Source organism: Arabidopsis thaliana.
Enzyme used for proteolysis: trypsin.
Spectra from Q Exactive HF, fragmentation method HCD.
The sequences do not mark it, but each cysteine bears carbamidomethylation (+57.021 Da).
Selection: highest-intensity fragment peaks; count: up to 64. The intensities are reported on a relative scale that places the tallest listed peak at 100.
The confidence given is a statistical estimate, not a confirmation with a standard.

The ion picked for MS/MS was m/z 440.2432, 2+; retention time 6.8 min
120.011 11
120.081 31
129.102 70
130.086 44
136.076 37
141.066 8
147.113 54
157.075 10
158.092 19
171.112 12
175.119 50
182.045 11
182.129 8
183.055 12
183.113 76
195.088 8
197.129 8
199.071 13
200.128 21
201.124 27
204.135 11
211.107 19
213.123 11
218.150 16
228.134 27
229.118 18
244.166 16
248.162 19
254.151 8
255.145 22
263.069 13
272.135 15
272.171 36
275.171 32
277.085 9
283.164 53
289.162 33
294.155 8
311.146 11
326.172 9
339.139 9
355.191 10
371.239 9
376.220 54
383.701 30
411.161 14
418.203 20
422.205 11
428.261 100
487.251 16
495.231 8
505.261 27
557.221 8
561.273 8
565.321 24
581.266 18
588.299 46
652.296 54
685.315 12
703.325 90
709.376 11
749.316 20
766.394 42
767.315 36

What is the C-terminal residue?
R = arginine.

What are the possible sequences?
LGGSHGVPR
Estimated probability: 99%

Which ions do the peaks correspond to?
y1-NH3 (158.092), b2 (171.112), y1 (175.119), b3 (228.134), GVP internal (254.151), y2-NH3 (255.145), y2 (272.171), y5++ (283.164), HGV internal (294.155), GGSH internal (339.139), y7++ (355.191), y3 (371.239), y8++ (383.701), y4 (428.261), y5 (565.321), y7 (709.376), y8 (766.394)